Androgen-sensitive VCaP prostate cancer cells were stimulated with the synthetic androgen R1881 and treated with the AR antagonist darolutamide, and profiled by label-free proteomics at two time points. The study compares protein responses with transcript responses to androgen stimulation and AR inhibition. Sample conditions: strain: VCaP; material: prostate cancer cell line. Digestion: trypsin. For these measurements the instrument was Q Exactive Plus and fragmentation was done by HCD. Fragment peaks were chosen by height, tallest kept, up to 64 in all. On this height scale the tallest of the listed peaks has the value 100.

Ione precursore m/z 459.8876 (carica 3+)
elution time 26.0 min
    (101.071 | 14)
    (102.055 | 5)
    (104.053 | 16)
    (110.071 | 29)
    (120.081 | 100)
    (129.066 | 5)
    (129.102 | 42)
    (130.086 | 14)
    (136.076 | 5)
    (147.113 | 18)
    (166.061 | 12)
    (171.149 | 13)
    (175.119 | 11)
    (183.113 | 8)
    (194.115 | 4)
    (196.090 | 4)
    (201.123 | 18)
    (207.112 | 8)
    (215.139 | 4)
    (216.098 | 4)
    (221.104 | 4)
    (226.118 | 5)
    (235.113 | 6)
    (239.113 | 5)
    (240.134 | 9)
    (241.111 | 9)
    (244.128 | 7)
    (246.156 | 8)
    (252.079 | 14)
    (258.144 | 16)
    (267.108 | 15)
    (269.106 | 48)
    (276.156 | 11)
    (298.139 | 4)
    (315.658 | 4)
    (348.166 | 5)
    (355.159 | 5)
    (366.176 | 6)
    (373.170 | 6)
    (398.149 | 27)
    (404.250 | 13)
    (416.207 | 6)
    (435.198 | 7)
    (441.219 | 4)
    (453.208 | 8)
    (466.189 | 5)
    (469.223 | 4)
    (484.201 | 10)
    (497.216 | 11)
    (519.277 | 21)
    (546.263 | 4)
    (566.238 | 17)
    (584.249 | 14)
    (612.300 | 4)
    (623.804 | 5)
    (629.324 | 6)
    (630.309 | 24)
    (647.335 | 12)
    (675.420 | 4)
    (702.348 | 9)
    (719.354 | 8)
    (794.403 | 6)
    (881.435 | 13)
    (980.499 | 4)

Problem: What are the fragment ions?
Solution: y1 +K (147.113), y2 +E (276.156), y3 +K (404.250), y4 +D (519.277), y5 +Q (647.335), y6 +F (794.403), y7 +S (881.435), y7++ (441.219), y8 +V (980.499), y10++ +HE (623.804), y10+++ (416.207), b2 +MH (269.106), b3 +E (398.149), b4 +V (497.216), b5 +S (584.249), y1-H2O (129.102), y1-NH3 (130.086), y2-H2O (258.144), y3-NH3++ (194.115), y5-H2O (629.324), y5-NH3 (630.309), y5-NH3++ (315.658), b5-H2O (566.238), a2 (241.111), a4 (469.223), int HE-CO (239.113), int DK (244.128), int HE (267.108), int HEV-H2O (348.166), int DKE-H2O (355.159), int HEV (366.176), int DKE (373.170), int HEVS (453.208), imm(Q) (101.071), imm(E) (102.055), imm(M) (104.053), imm(H) (110.071), imm(F) (120.081)

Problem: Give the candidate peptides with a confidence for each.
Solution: MHEVSFQDKEK
Match probability: 99%
Close rivals: -